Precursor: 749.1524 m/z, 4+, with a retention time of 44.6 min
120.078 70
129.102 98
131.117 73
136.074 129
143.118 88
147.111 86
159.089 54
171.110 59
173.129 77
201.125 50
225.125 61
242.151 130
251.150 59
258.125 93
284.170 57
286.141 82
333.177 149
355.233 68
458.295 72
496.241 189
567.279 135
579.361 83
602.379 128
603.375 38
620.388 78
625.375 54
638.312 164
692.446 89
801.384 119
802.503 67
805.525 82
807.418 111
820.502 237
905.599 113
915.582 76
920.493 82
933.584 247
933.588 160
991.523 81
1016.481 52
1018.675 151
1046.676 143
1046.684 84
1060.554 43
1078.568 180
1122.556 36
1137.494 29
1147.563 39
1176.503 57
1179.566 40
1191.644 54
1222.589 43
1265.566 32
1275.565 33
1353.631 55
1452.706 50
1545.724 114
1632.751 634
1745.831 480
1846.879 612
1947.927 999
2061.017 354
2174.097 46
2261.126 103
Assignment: LQLKHLSLLTTLSNRVC[Carbamidomethyl]SQYAAYGEK (0.99)
Modified residues: carbamidomethylation on C17
Chemical formula: C132H217N37O40S
Theoretical neutral mass: 2992.5804 Da
Explained intensity: 75%
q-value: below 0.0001
Source protein: Vitamin D-binding protein (GC, P02774)
Position in protein: 204-229
Taxon: Homo sapiens
Measured neutral mass: 2992.580 Da
Labelled peaks:
y1-H2O: 129.10
Y immonium: 136.07
y1: 147.11
LS-CO internal: 173.13
LS internal: 201.13
b2-NH3: 225.13
b2: 242.15
HL internal: 251.15
y3: 333.18
b3: 355.23
b8-H2O++: 458.30
y4: 496.24
y5: 567.28
b5-H2O: 602.38
b5: 620.39
y6: 638.31
y7: 801.38
b7-H2O: 802.50
b7: 820.50
a8: 905.60
b8-H2O: 915.58
b8: 933.59
y9: 1016.48
a9: 1018.68
b9: 1046.68
y20-NH3++: 1122.56
y10: 1176.50
y11: 1275.57
y13: 1545.72
y14: 1632.75
y15: 1745.83
y16: 1846.88
y17: 1947.93
y18: 2061.02
y19: 2174.10
y20: 2261.13

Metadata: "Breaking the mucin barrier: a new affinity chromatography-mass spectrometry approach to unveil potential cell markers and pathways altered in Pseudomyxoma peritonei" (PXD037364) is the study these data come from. The study covers Homo sapiens and Trypanosoma cruzi cruzi. Mucin homogenised, Con A then albumin/IgG depletion columns, acetone precipitation, EasyPep trypsin digestion; nanoLC on TripleTOF 6600+, pooled DDA runs for spectral library, samples by SWATH DIA. Protease for the digest: trypsin. Run on TripleTOF 6600.